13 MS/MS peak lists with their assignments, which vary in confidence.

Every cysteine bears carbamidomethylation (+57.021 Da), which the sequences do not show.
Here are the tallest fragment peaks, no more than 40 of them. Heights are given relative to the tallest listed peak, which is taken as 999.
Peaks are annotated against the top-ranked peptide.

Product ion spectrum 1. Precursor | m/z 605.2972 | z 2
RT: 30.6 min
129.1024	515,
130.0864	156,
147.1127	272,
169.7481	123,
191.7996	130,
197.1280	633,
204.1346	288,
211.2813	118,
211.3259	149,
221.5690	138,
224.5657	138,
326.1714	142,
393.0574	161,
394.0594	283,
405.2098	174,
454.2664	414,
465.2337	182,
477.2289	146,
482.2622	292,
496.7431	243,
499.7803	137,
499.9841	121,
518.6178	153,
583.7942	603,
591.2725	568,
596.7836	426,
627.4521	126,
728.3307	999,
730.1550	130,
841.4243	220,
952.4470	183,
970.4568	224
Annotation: nothing assigned
Assignment: no peptide assigned

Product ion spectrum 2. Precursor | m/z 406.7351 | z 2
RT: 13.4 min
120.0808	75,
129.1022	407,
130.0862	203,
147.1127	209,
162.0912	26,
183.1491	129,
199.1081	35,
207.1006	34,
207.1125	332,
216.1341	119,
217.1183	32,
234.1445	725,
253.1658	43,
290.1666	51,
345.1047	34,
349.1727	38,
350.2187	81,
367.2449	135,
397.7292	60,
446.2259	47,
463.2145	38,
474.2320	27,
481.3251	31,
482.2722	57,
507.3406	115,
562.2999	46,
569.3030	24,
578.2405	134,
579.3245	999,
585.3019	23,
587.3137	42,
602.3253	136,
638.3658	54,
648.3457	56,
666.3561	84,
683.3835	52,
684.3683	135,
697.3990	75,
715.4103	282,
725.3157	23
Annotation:
y1 +K	147.1127
y2 +S	234.1445
y3 +D	349.1727
y4 +P	446.2259
y5 +R	602.3253
y6 +L	715.4103
b3 +PLR	367.2449
b5 +PD	579.3245
b5++	290.1666
b6 +S	666.3561
y1-H2O	129.1022
y1-NH3	130.0862
y2-H2O	216.1341
y2-NH3	217.1183
y5-NH3	585.3019
y6-H2O	697.3990
b3-NH3	350.2187
b5-NH3	562.2999
b6-H2O	648.3457
a2	183.1491
a6	638.3658
precursor-H2O++	397.7292
int LRPD	482.2722
Assignment: PLRPDSK
Confidence: 90%
Runners-up: none
Order not shown by the fragments: none

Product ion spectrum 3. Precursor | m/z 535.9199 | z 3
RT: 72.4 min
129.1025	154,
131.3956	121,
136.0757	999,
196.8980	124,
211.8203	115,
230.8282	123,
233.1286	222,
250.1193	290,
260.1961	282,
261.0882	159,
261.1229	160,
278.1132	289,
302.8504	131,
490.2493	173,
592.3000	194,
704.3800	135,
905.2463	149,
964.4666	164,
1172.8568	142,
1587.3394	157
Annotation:
y2 +LK	260.1961
y4 +DD	490.2493
y6 +TI	704.3800
b2 +NY	278.1132
y1-H2O	129.1025
y8-NH3	964.4666
b2-NH3	261.0882
a2	250.1193
int PY-CO	233.1286
int PY	261.1229
immonium Y	136.0757
Assignment: NYSPYYNTIDDLK
Confidence: 90%
Runners-up: none
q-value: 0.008
Order not shown by the fragments: N1-Y2, S3-N7, T8-I9, L12-K13

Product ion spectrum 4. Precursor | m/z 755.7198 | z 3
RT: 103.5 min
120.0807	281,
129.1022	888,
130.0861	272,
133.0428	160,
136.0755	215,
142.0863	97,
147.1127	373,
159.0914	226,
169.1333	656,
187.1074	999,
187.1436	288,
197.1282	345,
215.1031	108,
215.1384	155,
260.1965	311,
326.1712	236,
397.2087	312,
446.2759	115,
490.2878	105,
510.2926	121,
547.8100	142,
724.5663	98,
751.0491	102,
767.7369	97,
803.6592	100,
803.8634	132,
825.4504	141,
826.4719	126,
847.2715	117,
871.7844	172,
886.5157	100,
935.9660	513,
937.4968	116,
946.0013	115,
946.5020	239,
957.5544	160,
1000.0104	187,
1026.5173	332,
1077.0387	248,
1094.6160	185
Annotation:
y1 +K	147.1127
y2 +I	260.1965
y4 +TE	490.2878
y15++	946.0013
b2 +IT	215.1384
y1-H2O	129.1022
y1-NH3	130.0861
y15-NH3++	937.4968
b2-H2O	197.1282
a2	187.1436
immonium C(cam)	133.0428
immonium Y	136.0755
y15++ iso1	946.5020
Assignment: ITCNQLDRLLQQYETEIK
Confidence: 90%
Runners-up: none
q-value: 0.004
Order not shown by the fragments: I1-T2, N4-E14, T15-E16

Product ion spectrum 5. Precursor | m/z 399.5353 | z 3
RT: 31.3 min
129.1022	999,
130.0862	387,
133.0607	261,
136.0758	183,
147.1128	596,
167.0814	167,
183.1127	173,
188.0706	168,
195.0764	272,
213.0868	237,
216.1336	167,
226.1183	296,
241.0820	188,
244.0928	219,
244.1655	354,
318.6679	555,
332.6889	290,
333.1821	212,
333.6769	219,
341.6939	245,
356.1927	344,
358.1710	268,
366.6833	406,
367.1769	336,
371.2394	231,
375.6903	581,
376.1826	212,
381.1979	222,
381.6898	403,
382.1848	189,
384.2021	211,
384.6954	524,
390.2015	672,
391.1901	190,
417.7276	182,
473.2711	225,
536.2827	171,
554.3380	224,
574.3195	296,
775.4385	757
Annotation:
y1 +K	147.1128
y5	574.3195
y6++ +H	356.1927
y1-H2O	129.1022
y1-NH3	130.0862
b2-H2O	241.0820
Assignment: EENLHAELNK
Confidence: 80%
Runners-up: none

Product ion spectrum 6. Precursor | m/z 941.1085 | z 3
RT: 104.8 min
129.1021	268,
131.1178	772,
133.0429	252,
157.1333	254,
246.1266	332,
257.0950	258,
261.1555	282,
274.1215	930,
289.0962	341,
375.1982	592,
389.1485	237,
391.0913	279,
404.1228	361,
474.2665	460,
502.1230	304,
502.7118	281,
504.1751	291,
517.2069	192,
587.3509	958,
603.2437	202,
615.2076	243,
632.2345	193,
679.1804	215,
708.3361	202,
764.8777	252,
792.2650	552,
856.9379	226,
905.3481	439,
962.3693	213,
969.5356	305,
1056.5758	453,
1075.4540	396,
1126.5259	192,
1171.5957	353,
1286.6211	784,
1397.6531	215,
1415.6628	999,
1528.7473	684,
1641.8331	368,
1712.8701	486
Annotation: nothing assigned
Assignment: none found

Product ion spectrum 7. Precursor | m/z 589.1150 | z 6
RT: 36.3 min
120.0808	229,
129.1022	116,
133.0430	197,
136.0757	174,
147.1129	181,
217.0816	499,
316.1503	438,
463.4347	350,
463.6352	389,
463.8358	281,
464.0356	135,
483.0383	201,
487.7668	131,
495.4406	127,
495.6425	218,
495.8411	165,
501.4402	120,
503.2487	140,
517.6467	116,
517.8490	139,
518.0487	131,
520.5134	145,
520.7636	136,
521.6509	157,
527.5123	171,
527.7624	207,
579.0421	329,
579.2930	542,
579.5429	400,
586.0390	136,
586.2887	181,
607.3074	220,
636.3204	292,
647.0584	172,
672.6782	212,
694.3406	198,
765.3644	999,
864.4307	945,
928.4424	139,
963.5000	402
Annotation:
y1 +K	147.1129
y5	607.3074
y6 +S	694.3406
y8 +YA	928.4424
y1-H2O	129.1022
immonium F	120.0808
immonium C(cam)	133.0430
immonium Y	136.0757
Assignment: LRRHVRCHTGERPYQCPHCTYASPDTFK
Confidence: 60%
Runners-up: none

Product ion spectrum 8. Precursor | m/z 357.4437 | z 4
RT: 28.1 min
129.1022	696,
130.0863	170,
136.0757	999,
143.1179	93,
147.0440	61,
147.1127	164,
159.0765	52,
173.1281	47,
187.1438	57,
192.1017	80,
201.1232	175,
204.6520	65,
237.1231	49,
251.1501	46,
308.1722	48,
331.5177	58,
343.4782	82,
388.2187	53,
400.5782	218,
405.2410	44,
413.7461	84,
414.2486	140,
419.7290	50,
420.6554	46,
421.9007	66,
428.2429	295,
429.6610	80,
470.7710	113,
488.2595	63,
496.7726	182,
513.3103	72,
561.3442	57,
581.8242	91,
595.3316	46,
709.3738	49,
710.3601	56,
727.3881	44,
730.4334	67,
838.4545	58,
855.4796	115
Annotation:
y1 +K	147.1127
y7	855.4796
y7++	428.2429
y8++ +H	496.7726
y8+++	331.5177
y10++ +GL	581.8242
y10+++	388.2187
y11+++ +T	421.9007
y1-H2O	129.1022
y1-NH3	130.0863
y7-NH3	838.4545
y7-NH3++	419.7290
y8-NH3++	488.2595
a2	237.1231
int TG	159.0765
int LH	251.1501
int GLH	308.1722
int PRINN	595.3316
int PRINNN	709.3738
immonium Y	136.0757
Assignment: YTGLHPRINNNK
Confidence: 85%
Runners-up: none
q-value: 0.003
Order not shown by the fragments: G3-L4, P6-N11

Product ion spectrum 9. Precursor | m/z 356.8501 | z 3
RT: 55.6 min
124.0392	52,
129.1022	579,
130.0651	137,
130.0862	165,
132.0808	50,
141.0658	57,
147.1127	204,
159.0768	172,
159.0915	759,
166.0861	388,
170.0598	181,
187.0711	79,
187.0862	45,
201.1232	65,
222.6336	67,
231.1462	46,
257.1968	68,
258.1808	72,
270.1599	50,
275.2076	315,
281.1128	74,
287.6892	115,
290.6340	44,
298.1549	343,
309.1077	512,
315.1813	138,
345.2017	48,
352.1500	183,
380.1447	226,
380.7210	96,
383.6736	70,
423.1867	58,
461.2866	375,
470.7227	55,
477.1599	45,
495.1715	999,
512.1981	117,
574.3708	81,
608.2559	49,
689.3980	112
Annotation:
y1 +K	147.1127
y2 +K	275.2076
y4 +GK(+114.04)	574.3708
y4++	287.6892
y5 +D	689.3980
y5++	345.2017
b3 +TYD	380.1447
b4 +D	495.1715
y1-H2O	129.1022
y1-NH3	130.0862
y2-H2O	257.1968
y2-NH3	258.1808
b4-H2O	477.1599
a3	352.1500
Assignment: TYDDGK(+114.04)KK
Confidence: 45%
Runners-up: none

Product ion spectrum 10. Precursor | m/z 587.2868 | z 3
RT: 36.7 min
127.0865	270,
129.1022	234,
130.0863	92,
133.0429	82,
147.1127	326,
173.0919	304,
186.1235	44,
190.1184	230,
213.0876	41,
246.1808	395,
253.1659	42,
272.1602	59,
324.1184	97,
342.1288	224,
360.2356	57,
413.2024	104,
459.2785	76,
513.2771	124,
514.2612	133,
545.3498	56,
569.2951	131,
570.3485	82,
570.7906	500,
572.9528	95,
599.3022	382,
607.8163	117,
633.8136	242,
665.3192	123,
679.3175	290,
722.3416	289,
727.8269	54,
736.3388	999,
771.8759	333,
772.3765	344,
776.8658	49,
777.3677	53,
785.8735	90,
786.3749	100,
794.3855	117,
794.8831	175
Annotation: nothing assigned
Assignment: no peptide assigned

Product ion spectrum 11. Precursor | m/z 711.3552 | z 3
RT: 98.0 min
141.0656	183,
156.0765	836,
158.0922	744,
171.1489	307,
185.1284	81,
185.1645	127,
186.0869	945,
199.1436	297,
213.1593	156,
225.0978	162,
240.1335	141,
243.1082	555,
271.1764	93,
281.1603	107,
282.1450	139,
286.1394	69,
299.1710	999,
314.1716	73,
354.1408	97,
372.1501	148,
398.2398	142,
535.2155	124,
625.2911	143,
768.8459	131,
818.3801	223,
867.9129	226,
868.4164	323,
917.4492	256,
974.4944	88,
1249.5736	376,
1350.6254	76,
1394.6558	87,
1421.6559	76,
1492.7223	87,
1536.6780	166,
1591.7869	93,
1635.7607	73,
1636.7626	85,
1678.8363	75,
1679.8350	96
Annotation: nothing assigned
Assignment: unidentified

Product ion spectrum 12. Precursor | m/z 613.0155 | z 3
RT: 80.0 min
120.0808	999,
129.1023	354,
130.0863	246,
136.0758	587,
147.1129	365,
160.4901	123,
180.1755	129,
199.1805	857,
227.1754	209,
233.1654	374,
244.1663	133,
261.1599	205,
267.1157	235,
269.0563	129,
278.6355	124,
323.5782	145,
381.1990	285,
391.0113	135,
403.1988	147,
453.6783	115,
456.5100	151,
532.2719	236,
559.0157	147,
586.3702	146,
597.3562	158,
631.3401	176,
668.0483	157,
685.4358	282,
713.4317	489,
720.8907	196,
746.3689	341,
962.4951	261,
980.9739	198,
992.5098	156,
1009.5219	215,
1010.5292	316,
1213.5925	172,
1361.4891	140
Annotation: nothing assigned
Assignment: no reliable match

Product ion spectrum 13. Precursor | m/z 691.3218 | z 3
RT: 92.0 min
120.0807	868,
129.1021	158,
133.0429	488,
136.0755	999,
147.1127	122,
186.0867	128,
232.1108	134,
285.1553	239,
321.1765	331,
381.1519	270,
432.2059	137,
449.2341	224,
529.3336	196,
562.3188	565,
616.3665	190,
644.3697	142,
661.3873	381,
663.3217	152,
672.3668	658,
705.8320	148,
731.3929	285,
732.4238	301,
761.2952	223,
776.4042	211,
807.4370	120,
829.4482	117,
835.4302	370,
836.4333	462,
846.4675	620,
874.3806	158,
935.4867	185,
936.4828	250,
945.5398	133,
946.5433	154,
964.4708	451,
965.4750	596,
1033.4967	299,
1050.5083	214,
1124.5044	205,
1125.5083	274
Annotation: nothing assigned
Assignment: not identified

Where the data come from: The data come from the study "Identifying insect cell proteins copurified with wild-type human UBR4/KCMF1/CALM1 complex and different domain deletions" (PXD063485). Material from Trichoplusia ni was analysed. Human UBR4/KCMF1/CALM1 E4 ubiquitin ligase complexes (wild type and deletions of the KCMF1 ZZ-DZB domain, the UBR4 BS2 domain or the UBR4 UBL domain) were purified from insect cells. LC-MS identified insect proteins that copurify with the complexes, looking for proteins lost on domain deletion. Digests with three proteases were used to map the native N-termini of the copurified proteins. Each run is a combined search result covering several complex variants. The sample: strain: High Five cells; material: purified recombinant human UBR4/KCMF1/CALM1 complex with copurified insect proteins; extract: HisTrap affinity and size-exclusion purification. enzyme=trypsin. Precursors were fragmented using HCD; instrument: Orbitrap Exploris 480.